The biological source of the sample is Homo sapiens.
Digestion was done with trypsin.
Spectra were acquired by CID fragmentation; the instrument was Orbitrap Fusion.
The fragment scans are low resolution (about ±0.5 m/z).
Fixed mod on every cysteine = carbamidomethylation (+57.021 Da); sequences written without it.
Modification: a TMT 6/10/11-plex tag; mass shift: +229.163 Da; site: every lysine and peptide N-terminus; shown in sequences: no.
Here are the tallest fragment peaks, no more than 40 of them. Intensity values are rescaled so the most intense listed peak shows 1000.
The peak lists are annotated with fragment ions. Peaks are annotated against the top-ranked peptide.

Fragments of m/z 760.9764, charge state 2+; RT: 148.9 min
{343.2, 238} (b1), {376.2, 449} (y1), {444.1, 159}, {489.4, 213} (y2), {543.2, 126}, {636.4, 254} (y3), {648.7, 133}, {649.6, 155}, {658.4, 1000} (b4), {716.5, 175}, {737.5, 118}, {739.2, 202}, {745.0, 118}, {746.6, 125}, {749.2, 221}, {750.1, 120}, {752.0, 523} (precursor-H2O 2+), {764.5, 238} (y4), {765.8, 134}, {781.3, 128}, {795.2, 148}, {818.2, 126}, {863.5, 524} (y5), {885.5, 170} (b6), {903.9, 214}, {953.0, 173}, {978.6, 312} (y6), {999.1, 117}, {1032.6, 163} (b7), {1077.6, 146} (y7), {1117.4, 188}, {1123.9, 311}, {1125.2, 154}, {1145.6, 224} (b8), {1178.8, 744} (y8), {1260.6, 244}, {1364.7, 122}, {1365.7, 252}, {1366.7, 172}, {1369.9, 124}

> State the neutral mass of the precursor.
Evaluating 2 × (m/z − 1.00728) gives 1519.938 Da.

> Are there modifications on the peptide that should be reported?
No modifications to list.

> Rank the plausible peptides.
1) LTVDVQFLK, 99%

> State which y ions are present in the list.
y1, y2, y3, y4, y5, y6, y7 and y8.

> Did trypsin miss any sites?
Missed cleavages: none.

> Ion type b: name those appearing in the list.
b1, b4, b6, b7 and b8.